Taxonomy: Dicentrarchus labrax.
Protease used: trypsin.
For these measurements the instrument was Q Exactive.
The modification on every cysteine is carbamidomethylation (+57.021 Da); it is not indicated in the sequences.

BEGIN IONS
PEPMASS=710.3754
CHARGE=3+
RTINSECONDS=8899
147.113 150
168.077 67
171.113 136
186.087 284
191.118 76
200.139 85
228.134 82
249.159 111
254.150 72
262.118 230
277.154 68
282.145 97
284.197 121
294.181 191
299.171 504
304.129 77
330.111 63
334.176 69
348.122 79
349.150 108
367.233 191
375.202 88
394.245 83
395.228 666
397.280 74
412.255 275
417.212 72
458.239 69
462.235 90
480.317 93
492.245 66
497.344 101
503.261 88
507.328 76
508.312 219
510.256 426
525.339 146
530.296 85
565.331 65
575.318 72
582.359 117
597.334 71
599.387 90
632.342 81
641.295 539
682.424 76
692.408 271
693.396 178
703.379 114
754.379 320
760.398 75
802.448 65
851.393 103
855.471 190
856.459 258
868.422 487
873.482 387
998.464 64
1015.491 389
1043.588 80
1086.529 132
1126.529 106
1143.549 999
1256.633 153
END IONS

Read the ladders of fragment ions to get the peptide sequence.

The precursor ion at m/z 710.3754 carries charge 3+, so its neutral mass is 2128.104 Da.

y ions in order from the C-terminus, measured from water plus a proton (19.018):
y1 147.113: +128.095 = K
y2 294.181: +147.068 = F
y3 395.228: +101.047 = T
y4 510.256: +115.028 = D
y5 641.295: +131.039 = M
y6 754.379: +113.084 = L/I
y7 868.422: +114.043 = N
y8 1015.491: +147.069 = F
y9 1086.529: +71.038 = A
y10 1143.549: +57.020 = G
y11 1256.633: +113.084 = L/I
Whole peptide (MH+) minus the last y ion: 872.48 = a stretch of undetermined residues

b-ion ladder, read starting at the N-terminus, from a single proton (1.007):
b2 186.087: +185.080 = possibly A + N, or G + Q (order not shown)
b3 299.171: +113.084 = L/I
b4 412.255: +113.084 = L/I
b5 525.339: +113.084 = L/I
b6 582.359: +57.020 = G
b8 873.482: +291.123 = possibly Q + Y (order not shown)
b10 1043.588: +170.106 = possibly A + V, or G + L/I (order not shown)

These singly charged ions give only part of the sequence: [gap 185.080]LLLG[gap 291.123]LGAFNLMDTFK. L stands for leucine or isoleucine, which have the same mass.

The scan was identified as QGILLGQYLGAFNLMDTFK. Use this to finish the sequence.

QG weighs 185.080, for the gap of 185.080.
QY weighs 291.122, for the gap of 291.123.
Calculated mass 2128.103 Da; observed 2128.104 Da.

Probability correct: 99%
Fragment annotation:
147.113	y1
168.077	b2-H2O
171.113	internal-GI
186.087	b2
200.139	internal-NL-CO
228.134	internal-NL
262.118	internal-FN
277.154	y2-NH3
282.145	b3-NH3
284.197	internal-GIL
294.181	y2
299.171	b3
330.111	internal-MDT-H2O
334.176	internal-YLG
348.122	internal-MDT
349.150	internal-GQY
375.202	internal-FNL
394.245	b4-H2O
395.228	y3
397.280	internal-GILL
412.255	b4
462.235	internal-LGQY
492.245	y4-H2O
497.344	a5
507.328	b5-H2O
508.312	b5-NH3
510.256	y4
525.339	b5
565.331	b6-NH3
582.359	b6
641.295	y5
692.408	b7-H2O
693.396	b7-NH3
754.379	y6
851.393	y7-NH3
855.471	b8-H2O
856.459	b8-NH3
868.422	y7
873.482	b8
998.464	y8-NH3
1015.491	y8
1043.588	b10
1086.529	y9
1126.529	y10-NH3
1143.549	y10
1256.633	y11